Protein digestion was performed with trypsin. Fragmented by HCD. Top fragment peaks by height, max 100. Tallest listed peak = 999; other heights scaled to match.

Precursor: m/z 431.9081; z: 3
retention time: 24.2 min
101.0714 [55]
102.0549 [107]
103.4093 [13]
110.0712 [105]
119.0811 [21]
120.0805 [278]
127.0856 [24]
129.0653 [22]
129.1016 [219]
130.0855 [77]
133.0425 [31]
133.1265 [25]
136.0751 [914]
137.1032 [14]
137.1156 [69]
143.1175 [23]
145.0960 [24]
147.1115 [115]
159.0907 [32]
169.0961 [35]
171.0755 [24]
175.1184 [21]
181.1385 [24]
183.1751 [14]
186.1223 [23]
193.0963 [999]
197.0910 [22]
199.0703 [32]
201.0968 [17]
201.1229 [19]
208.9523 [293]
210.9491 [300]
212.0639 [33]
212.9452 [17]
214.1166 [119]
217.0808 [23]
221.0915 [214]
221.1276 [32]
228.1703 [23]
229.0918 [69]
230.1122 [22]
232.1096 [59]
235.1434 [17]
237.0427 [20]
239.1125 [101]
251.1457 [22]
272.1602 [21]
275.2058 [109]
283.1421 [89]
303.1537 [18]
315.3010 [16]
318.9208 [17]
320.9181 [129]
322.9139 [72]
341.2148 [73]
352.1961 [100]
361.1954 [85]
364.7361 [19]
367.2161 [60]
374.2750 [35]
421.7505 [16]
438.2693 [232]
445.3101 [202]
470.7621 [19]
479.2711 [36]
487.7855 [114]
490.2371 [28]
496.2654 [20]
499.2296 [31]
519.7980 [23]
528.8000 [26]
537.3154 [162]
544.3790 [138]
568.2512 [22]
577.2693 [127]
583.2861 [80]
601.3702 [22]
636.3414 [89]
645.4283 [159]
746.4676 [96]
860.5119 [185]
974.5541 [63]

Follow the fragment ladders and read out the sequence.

The precursor at m/z 431.9081 with charge 3+ has a neutral mass of 1292.702 Da.

The y series goes from the C-terminus, and its starting value is water plus a proton (19.018):
y1 147.1115: +128.0937 = K
y2 275.2058: +128.0943 = K
y3 374.2750: +99.0692 = V
y4 445.3101: +71.0351 = A
y5 544.3790: +99.0689 = V
y6 645.4283: +101.0493 = T
y7 746.4676: +101.0393 = T
y8 860.5119: +114.0443 = N
y9 974.5541: +114.0422 = N
Subtract the last y ion from the whole peptide (MH+): 319.16 = a gap that could be R + Y

What the steps support is <gap 319.16>NNTTVAVKK; they leave the rest open.

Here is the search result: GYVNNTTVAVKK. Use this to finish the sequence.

The gap of 319.16 is GYV, calculated 319.153.
Total: 1292.709 Da calculated, 1292.702 Da from the precursor.

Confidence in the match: firm
Assigned peaks:
y1: 147.1115
y2: 275.2058
y3: 374.2750
y4: 445.3101
y5: 544.3790
y6: 645.4283
y7: 746.4676
y8: 860.5119
y9: 974.5541
y9^2: 487.7855
y10^2: 537.3154
b2: 221.0915
y1-H2O: 129.1016
y1-NH3: 130.0855
y7-H2O^2: 364.7361
y8-H2O^2: 421.7505
y9-NH3^2: 479.2711
y10-NH3^2: 528.8000
a2: 193.0963
int. VN-CO: 186.1223
int. NN-CO: 201.0968
int. TV: 201.1229
int. VN: 214.1166
int. VK: 228.1703
int. NN: 229.0918
int. TVA: 272.1602
Y immonium: 136.0751